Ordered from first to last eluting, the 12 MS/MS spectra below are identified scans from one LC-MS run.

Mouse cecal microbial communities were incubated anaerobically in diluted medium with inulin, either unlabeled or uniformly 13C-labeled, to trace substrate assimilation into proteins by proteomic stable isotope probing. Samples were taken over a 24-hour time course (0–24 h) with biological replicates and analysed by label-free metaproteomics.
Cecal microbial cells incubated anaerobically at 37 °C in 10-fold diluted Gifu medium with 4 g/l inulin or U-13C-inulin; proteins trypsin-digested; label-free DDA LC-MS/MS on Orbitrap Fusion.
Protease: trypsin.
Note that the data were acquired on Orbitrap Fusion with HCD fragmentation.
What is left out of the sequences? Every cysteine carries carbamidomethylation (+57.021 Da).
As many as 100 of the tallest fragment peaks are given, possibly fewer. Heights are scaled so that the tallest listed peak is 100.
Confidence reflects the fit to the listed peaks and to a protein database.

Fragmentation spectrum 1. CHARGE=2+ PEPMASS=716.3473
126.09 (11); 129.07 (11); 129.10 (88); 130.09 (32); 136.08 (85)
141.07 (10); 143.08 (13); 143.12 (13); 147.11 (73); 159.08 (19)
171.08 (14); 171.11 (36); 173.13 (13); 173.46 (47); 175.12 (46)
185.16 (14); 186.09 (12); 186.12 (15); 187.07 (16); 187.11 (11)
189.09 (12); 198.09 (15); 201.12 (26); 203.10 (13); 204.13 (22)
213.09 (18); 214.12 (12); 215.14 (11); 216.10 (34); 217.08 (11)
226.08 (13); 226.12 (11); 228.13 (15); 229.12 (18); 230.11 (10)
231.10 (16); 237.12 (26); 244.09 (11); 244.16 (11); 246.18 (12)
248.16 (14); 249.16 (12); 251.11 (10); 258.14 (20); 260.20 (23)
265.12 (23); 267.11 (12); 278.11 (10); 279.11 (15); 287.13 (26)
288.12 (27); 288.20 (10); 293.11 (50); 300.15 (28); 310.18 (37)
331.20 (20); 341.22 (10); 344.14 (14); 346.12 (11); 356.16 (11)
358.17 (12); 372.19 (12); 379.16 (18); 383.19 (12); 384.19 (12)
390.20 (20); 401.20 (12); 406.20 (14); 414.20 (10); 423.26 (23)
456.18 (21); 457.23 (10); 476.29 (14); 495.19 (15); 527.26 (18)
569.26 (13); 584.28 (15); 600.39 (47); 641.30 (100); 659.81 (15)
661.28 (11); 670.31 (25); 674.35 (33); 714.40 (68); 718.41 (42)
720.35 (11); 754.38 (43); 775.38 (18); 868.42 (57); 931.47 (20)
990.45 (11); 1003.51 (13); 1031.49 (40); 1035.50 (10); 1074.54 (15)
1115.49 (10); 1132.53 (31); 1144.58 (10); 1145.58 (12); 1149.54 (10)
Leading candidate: LGETYNIGGHNEK
Match confidence: 0.99
Identified fragments:
129.10	y1-H2O
130.09	y1-NH3
136.08	imm. Y
143.12	a2
147.11	y1
171.11	b2
228.13	internal-IGG
258.14	y2-H2O
288.12	internal-GET
300.15	b3
372.19	y3-H2O
379.16	internal-TYN
383.19	b4-H2O
390.20	y3
401.20	b4
527.26	y4
584.28	y5
641.30	y6
659.81	y12++
661.28	b6-NH3
754.38	y7
868.42	y8
1031.49	y9
1132.53	y10

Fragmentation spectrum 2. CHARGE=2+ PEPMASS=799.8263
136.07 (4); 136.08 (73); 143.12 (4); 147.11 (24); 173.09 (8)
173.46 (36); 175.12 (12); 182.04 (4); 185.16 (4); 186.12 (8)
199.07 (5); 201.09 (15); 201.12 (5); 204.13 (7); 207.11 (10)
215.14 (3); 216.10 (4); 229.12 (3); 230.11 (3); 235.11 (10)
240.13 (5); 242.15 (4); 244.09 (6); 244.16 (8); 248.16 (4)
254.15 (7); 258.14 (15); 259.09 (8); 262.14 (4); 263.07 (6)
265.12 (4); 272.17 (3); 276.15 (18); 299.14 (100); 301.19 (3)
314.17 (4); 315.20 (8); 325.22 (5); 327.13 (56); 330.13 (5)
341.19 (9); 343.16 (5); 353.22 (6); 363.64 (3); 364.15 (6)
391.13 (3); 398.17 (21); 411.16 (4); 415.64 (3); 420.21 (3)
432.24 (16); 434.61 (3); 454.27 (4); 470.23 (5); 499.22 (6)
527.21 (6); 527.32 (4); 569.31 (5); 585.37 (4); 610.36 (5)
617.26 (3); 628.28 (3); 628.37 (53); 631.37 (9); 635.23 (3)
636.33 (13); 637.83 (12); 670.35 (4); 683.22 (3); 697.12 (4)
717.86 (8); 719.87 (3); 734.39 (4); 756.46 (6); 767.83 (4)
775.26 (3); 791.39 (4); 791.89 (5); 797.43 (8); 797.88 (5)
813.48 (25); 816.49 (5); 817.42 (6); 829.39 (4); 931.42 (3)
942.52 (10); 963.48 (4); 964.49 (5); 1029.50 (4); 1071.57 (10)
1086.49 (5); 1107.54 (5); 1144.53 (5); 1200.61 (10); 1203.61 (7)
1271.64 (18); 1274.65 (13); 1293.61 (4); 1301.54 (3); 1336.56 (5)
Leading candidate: DM[+15.9949]QDM[+15.9949]EFTVEHGK
Match confidence: 0.90
Identified fragments:
147.11	y1
186.12	y2-H2O
199.07	b2-CH4SO
204.13	y2
263.07	b2
341.19	y3
391.13	b3
470.23	y4
569.31	y5
670.35	y6
767.83	p-CH4SO++
817.42	y7
1029.50	y9-CH4SO
1144.53	y10-CH4SO
1336.56	y11

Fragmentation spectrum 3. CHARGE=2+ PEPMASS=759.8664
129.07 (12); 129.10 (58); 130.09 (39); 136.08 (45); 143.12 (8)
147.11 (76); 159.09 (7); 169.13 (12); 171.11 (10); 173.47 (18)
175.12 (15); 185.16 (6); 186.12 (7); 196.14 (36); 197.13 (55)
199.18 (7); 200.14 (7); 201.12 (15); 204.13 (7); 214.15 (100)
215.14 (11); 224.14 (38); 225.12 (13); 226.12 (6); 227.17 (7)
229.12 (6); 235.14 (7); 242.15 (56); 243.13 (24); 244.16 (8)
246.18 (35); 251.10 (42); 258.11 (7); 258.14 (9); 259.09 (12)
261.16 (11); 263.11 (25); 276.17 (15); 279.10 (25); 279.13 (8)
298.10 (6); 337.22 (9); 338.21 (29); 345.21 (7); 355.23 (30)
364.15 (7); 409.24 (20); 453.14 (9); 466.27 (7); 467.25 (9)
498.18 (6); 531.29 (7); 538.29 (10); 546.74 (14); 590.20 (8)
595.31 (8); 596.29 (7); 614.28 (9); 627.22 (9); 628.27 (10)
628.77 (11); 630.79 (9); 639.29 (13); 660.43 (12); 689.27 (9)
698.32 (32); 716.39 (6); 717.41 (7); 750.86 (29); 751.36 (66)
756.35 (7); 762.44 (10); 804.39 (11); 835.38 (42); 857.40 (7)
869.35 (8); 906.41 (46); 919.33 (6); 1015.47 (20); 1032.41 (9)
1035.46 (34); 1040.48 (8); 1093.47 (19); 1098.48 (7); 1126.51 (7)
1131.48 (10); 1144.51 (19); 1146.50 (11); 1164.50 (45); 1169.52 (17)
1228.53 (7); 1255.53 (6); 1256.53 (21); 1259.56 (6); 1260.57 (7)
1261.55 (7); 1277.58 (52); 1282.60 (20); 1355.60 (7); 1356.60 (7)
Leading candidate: QLLEEAHCEYVK
Match confidence: 0.99
Identified fragments:
129.10	y1-H2O
130.09	y1-NH3
136.08	imm. Y
147.11	y1
199.18	internal-LL-CO
214.15	a2
215.14	internal-LE-CO
224.14	b2-H2O
225.12	b2-NH3
227.17	internal-LL
242.15	b2
243.13	internal-LE
246.18	y2
259.09	internal-EE
298.10	internal-HC
337.22	b3-H2O
338.21	b3-NH3
355.23	b3
409.24	y3
453.14	internal-CEY
466.27	b4-H2O
467.25	b4-NH3
498.18	internal-EAHC
538.29	y4
546.74	b9-H2O++
590.20	internal-HCEY
595.31	b5-H2O
596.29	b5-NH3
628.27	b10-H2O++
628.77	b10-H2O++ M+1
630.79	y10-NH3++
639.29	y10++
698.32	y5
750.86	p-H2O++
751.36	p-NH3++
804.39	b7-NH3
835.38	y6
906.41	y7
1035.46	y8
1093.47	b9-NH3
1164.50	y9
1255.53	b10-H2O
1256.53	b10-NH3
1277.58	y10
1355.60	b11-NH3
1356.60	b11-NH3 M+1

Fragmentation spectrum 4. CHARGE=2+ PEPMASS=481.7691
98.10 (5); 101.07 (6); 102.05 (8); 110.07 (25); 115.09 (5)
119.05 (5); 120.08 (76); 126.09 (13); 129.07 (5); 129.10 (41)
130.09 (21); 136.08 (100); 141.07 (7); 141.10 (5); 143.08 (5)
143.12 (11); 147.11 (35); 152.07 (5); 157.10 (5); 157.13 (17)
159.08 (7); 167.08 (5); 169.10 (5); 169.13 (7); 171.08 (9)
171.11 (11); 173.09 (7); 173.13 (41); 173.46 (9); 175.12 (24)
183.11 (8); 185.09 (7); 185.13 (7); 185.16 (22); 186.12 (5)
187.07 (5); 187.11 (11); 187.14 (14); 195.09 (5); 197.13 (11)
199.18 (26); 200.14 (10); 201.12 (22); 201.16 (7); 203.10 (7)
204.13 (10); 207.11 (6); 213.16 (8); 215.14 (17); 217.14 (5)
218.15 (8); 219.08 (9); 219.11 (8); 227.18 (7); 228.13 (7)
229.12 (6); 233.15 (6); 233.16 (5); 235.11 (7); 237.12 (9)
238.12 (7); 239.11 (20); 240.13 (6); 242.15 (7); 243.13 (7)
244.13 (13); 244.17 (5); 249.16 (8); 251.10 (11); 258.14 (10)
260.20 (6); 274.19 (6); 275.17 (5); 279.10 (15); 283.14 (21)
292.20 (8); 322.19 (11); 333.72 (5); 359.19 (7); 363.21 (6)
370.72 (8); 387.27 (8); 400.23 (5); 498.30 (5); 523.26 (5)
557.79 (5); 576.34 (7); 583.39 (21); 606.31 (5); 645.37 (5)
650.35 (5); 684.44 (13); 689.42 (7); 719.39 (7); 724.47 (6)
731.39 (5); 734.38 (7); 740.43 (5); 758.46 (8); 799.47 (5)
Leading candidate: YDTPVIVR
Match confidence: 0.99
Identified fragments:
136.08	imm. Y
175.12	y1
251.10	a2
274.19	y2
279.10	b2
292.20	y5++
333.72	y6-H2O++
387.27	y3
583.39	y5
684.44	y6
799.47	y7

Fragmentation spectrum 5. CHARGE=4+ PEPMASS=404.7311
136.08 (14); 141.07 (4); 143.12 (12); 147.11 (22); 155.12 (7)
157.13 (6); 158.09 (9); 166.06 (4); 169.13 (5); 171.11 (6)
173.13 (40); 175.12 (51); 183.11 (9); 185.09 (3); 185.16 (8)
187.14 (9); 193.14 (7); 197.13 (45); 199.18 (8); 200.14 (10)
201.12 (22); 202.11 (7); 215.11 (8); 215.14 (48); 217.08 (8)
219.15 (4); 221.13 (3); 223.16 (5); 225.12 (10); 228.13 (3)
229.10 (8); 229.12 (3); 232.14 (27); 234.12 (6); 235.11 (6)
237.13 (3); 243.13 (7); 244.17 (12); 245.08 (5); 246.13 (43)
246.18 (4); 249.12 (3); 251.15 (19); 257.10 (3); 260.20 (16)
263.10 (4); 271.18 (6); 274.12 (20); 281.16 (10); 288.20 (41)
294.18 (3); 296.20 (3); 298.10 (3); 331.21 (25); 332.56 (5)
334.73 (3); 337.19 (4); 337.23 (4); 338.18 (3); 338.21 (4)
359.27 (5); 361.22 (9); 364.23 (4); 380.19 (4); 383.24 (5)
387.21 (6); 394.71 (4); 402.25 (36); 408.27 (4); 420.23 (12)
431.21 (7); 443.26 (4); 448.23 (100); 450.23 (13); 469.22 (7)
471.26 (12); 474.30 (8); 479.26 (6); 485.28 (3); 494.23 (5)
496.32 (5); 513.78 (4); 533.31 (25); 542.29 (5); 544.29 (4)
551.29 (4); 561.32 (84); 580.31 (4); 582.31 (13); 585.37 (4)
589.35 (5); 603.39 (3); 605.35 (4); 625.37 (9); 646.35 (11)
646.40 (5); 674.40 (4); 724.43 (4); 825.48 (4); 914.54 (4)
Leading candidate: LHLAHTLNGSGLAVGR
Match confidence: 0.99
Identified fragments:
158.09	y1-NH3
175.12	y1
215.11	y2-NH3
223.16	a2
232.14	y2
251.15	b2
331.21	y3
337.19	b6++
364.23	b3
402.25	y4
479.26	b9++
513.78	b10-H2O++
542.29	b11-H2O++
551.29	b11++

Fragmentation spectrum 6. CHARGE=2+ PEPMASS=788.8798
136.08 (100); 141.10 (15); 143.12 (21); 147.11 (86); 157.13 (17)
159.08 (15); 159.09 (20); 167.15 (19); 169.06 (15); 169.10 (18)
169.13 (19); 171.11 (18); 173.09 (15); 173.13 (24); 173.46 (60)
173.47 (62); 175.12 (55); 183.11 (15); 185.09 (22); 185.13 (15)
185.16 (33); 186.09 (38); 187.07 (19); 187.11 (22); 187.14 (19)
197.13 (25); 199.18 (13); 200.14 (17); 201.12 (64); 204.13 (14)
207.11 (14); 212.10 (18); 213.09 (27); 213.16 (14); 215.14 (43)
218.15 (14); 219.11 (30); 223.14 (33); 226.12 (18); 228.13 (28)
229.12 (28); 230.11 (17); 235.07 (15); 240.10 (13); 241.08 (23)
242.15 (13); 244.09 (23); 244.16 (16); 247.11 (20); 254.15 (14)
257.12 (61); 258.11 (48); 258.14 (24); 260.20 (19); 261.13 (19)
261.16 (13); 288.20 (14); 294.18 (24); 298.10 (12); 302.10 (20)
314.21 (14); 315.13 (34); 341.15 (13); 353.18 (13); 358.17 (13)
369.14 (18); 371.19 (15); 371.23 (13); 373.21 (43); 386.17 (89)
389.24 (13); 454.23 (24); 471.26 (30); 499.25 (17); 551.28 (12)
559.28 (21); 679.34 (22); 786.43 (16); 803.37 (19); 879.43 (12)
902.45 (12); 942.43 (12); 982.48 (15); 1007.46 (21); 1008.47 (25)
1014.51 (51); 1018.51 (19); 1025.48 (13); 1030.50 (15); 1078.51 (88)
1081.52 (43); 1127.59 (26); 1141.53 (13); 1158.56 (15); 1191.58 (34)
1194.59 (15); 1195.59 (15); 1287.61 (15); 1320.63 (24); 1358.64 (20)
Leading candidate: AGQEIAEM[+15.9949]NLDEIK
Match confidence: 0.99
Identified fragments:
147.11	y1
240.10	b3-NH3
257.12	b3
260.20	y2
358.17	a4
369.14	b4-NH3
371.23	y3-H2O
386.17	b4
389.24	y3
471.26	a5
499.25	b5
1007.46	y8
1008.47	y8 M+1
1014.51	y9-CH4SO
1078.51	y9
1127.59	y10-CH4SO
1191.58	y10
1320.63	y11

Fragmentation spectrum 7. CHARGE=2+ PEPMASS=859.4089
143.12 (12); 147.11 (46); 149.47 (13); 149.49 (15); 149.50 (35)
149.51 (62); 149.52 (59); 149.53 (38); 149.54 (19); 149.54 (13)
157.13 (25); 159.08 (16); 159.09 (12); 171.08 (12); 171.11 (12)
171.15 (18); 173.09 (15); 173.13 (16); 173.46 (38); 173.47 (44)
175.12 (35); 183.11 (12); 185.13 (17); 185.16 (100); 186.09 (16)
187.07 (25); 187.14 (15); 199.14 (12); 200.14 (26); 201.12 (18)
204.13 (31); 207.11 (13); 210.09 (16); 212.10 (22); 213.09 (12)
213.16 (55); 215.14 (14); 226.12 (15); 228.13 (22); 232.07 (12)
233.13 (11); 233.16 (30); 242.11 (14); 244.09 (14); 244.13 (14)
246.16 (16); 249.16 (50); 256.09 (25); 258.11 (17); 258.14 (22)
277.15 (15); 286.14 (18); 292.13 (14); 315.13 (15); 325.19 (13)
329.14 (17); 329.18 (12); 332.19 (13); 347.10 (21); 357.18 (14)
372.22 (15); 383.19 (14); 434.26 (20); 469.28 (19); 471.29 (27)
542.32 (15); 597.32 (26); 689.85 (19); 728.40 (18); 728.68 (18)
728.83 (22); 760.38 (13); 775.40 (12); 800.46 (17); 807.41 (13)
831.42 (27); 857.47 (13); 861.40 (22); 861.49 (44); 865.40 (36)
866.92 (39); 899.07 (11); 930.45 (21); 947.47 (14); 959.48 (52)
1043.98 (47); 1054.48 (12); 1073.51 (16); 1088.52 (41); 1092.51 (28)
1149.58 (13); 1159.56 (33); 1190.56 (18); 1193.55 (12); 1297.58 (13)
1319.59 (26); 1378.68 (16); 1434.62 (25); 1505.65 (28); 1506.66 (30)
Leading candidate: IVADCAEGAAYYTSVK
Match confidence: 0.99
Identified fragments:
147.11	y1
185.16	a2
213.16	b2
258.11	internal-AEG
286.14	internal-VAD
329.14	internal-AEGA
347.10	internal-ADC
434.26	y4
597.32	y5
760.38	y6
831.42	y7
959.48	y9
1088.52	y10
1159.56	y11
1319.59	y12
1434.62	y13
1505.65	y14
1506.66	y14 M+1

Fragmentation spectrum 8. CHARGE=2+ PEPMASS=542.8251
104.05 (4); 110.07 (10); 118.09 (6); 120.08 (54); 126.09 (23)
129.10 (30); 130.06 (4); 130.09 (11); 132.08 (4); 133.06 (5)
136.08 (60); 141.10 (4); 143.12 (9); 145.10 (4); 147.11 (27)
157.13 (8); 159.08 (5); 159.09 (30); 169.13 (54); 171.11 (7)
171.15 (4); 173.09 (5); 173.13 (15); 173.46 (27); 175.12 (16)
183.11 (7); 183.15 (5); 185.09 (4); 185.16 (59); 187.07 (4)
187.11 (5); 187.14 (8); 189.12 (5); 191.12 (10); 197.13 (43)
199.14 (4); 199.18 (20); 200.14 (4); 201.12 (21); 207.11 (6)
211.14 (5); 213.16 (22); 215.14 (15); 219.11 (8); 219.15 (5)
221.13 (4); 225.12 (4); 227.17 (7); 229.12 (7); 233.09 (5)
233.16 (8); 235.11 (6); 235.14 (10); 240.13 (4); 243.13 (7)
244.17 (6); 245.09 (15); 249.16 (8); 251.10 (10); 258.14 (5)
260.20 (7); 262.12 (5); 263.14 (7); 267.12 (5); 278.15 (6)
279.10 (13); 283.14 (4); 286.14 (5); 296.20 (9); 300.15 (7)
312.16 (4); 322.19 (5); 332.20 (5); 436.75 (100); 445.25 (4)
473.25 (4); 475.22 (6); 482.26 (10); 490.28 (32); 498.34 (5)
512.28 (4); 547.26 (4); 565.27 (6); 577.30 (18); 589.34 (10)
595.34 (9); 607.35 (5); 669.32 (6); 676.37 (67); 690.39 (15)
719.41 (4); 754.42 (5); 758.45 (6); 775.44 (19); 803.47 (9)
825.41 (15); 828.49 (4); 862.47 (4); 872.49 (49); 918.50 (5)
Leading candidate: LVPVVGEIMK
Match confidence: 0.99
Identified fragments:
104.05	imm. M
129.10	y1-H2O
130.09	y1-NH3
147.11	y1
185.16	a2
213.16	b2
278.15	y2
286.14	internal-VGE
296.20	internal-VPV
300.15	internal-GEI
436.75	y8++
482.26	internal-PVVGE
577.30	y5
595.34	internal-PVVGEI
676.37	y6
775.44	y7
872.49	y8

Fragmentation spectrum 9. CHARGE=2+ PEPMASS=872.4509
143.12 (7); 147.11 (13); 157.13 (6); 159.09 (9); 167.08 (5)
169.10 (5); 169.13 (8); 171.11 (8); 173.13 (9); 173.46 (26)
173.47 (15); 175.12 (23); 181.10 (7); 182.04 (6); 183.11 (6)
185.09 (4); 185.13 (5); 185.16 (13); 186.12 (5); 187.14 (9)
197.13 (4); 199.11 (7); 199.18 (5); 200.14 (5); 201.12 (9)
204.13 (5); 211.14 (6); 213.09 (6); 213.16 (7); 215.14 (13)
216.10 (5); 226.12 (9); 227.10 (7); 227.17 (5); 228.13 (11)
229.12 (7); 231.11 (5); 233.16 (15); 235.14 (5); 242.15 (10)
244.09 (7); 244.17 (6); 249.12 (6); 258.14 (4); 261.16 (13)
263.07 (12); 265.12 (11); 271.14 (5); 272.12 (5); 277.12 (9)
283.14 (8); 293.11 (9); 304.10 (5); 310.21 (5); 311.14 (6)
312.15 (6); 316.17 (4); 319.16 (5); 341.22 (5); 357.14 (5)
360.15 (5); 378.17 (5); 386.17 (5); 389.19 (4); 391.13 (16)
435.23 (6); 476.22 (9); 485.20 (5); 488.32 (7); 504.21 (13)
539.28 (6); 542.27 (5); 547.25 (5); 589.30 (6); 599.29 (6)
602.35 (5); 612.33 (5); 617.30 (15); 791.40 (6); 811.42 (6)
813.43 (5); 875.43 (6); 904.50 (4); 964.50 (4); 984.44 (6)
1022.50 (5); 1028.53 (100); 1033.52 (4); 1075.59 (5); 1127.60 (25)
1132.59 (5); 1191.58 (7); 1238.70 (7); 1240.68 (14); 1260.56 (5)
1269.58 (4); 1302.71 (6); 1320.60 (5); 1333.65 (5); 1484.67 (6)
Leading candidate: DM[+15.9949]AGLLVPQEADTLVR
Match confidence: 0.99
Identified fragments:
175.12	y1
242.15	internal-AGL
263.07	b2
310.21	internal-LVP
389.19	internal-M[+15.9949]AGL
391.13	b4
476.22	a5
488.32	y4
504.21	b5
589.30	a6
599.29	b6-H2O
617.30	b6
1028.53	y9
1127.60	y10
1240.68	y11

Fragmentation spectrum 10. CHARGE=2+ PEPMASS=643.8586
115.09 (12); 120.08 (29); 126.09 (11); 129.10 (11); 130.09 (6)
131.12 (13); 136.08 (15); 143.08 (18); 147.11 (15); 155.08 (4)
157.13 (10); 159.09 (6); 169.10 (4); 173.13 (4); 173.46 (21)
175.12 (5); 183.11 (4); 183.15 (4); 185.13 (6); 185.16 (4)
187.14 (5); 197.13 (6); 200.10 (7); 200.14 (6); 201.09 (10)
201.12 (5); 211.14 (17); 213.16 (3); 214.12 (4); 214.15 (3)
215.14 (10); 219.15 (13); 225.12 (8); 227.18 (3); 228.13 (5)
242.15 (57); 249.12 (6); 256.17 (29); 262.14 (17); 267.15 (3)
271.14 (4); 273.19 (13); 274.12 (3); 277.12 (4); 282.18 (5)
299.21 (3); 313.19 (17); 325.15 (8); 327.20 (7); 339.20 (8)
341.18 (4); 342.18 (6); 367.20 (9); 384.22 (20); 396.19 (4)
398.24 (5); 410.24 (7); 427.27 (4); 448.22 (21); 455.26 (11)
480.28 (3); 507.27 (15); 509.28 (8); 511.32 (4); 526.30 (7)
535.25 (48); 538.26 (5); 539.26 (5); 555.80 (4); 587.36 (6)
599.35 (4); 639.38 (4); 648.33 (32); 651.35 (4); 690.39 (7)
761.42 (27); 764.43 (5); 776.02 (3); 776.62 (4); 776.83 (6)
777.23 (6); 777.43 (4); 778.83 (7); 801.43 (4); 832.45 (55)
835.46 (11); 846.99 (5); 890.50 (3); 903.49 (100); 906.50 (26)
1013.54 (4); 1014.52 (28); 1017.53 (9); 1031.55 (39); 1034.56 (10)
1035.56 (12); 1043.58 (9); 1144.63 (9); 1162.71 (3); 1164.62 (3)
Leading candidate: AALQAALLSWDK
Match confidence: 0.99
Identified fragments:
115.09	a2
129.10	y1-H2O
130.09	y1-NH3
143.08	b2
147.11	y1
157.13	internal-AL-CO
159.09	imm. W
173.13	internal-LS-CO
183.11	internal-LS-H2O
185.13	internal-AL
200.10	internal-QA
201.12	internal-LS
214.15	internal-LQ-CO
227.18	internal-LL
242.15	internal-LQ
256.17	b3
262.14	y2
271.14	internal-QAA
274.12	internal-SW
313.19	internal-ALQ
367.20	b4-NH3
384.22	b4
427.27	a5
448.22	y3
455.26	b5
507.27	y9-H2O++
526.30	b6
535.25	y4
639.38	b7
648.33	y5
761.42	y6
832.45	y7
903.49	y8
1013.54	y9-H2O
1014.52	y9-NH3
1031.55	y9
1144.63	y10

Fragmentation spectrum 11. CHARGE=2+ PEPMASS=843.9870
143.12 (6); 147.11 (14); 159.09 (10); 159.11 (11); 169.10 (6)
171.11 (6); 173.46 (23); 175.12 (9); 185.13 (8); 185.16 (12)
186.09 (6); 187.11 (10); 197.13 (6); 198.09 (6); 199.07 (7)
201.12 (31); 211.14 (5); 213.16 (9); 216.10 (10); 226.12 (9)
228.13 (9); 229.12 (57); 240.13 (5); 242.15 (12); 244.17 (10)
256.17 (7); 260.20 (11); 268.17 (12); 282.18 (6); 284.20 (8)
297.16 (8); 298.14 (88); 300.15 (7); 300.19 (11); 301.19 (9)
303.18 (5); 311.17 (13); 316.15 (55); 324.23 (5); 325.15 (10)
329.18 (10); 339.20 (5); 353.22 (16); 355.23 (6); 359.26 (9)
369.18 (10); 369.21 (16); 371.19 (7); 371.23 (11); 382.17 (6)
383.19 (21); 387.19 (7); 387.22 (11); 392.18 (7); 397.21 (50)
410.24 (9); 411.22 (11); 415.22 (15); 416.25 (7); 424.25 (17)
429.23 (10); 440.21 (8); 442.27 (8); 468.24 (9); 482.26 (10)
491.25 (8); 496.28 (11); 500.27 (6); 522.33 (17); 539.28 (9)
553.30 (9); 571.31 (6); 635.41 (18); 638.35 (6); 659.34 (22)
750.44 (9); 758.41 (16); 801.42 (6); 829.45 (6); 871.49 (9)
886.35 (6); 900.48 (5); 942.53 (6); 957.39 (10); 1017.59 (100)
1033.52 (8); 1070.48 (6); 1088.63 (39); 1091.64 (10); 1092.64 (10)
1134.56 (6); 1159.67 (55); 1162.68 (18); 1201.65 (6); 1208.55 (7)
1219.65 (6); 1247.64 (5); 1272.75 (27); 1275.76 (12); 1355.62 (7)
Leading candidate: VESVIAAPAVDLYVLK
Match confidence: 0.99
Identified fragments:
143.12	internal-AV-CO
147.11	y1
159.11	internal-SV-CO
169.10	internal-AP
171.11	internal-AV
185.13	internal-IA
185.16	internal-VI-CO
187.11	internal-SV
201.12	a2
213.16	internal-VI
229.12	b2
240.13	internal-AAP
256.17	internal-IAA
260.20	y2
268.17	internal-PAV
282.18	internal-SVI-H2O
284.20	internal-VIA
298.14	b3-H2O
300.19	internal-SVI
311.17	internal-AAPA
316.15	b3
339.20	internal-APAV
353.22	internal-IAAP
355.23	internal-VIAA
359.26	y3
371.23	internal-SVIA
383.19	internal-PAVD
387.22	a4
392.18	internal-DLY
397.21	b4-H2O
415.22	b4
429.23	internal-ESVI
491.25	internal-VDLY
496.28	internal-PAVDL
522.33	y4
635.41	y5
659.34	internal-PAVDLY
750.44	y6
1017.59	y9
1088.63	y10
1159.67	y11
1272.75	y12

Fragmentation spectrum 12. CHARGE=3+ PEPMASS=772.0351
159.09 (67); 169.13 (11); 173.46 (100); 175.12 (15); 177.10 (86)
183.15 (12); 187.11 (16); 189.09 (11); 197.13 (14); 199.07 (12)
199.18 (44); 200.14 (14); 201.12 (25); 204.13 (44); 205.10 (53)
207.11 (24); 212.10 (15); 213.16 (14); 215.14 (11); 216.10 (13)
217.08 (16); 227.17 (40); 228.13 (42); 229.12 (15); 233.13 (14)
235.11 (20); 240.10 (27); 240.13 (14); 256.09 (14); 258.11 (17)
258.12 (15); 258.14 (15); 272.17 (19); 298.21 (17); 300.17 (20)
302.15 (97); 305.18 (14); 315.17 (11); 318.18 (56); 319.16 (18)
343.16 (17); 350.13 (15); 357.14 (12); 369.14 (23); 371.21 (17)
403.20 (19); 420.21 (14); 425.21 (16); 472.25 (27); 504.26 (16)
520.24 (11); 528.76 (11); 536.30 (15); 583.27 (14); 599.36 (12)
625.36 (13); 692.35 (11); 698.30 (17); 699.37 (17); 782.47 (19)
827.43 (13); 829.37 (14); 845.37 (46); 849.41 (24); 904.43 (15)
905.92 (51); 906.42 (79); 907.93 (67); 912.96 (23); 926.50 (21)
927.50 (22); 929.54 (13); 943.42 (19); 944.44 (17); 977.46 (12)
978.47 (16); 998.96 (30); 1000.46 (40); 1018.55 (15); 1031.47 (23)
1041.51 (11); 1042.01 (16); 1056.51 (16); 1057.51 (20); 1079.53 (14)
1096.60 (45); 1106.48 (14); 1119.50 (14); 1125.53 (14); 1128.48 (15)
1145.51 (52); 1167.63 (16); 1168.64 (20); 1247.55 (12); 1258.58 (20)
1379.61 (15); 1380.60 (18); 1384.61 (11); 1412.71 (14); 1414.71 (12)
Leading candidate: GFLWGGAVAAHQLEGAWDEDGK
Match confidence: 0.90
Identified fragments:
159.09	imm. W
177.10	a2
187.11	y2-NH3
204.13	y2
205.10	b2
228.13	internal-GAV
240.10	internal-EGA-H2O
258.11	internal-EGA
300.17	b3-H2O
318.18	b3
319.16	y3
504.26	b4
905.92	y18++
906.42	y18++ M+1
998.96	y19++
1119.50	y10
1247.55	y11
1384.61	y12